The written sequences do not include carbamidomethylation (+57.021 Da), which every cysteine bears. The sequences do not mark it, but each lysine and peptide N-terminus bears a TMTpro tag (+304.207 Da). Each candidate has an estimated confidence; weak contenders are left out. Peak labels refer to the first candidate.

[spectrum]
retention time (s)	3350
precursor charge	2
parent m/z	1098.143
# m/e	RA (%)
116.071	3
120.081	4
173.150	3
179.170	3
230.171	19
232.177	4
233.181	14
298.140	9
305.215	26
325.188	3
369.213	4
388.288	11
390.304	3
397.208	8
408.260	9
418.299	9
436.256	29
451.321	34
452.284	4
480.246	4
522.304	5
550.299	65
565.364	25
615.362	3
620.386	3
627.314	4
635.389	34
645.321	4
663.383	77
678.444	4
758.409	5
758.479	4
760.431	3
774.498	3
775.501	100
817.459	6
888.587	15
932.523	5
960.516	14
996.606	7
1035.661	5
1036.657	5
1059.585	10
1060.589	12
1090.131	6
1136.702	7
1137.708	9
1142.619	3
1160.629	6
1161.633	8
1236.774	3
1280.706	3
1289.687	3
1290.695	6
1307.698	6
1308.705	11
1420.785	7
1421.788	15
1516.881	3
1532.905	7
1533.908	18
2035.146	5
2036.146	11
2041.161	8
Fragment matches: 451.321: y1 | 565.364: y2 | 678.444: y3 | 775.501: y4 | 888.587: y5 | 1035.661: y6 | 1136.702: y7 | 1532.905: y11 | 436.256: b1 | 550.299: b2 | 663.383: b3 | 760.431: b4 | 817.459: b5 | 960.516: b6 | 1059.585: b7 | 1160.629: b8 | 1307.698: b9 | 1420.785: b10 | 758.479: y4-NH3 | 1142.619: b8-H2O | 1289.687: b9-H2O | 408.260: a1 | 522.304: a2 | 635.389: a3 | 932.523: a6 | 298.140: internal PGE[Methyl] | 325.188: internal NLP | 397.208: internal PGE[Methyl]V | 645.321: internal PGE[Methyl]VTF | 120.081: imm(F) | 305.215: cleaved tag | 1036.657: y6 M+1 | 1060.589: b7 M+1 | 1137.708: y7 M+1
Suggested sequence: MNLPGE[Methyl]VTFLPLNK
ID confidence: highly likely, 90%
PTMs: methylation on E6
Chemical formula: C89[13C]14H169N19[15N]4O26S
Calculated mass: 2194.2681 Da
Bond coverage: 13 of 13
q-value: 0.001
Protein: Structural maintenance of chromosomes protein 3 (SMC3, Q9UQE7)
Organism: Homo sapiens

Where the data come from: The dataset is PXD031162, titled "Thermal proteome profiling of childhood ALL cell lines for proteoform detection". This sample is of Homo sapiens origin. Sample conditions: material: cells; health: childhood B cell precursor acute lymphoblastic leukemia; extract: soluble protein after heat treatment; fraction: 56. Cleavage enzyme: trypsin. Mass spectrometer Q Exactive HF, fragmentation HCD.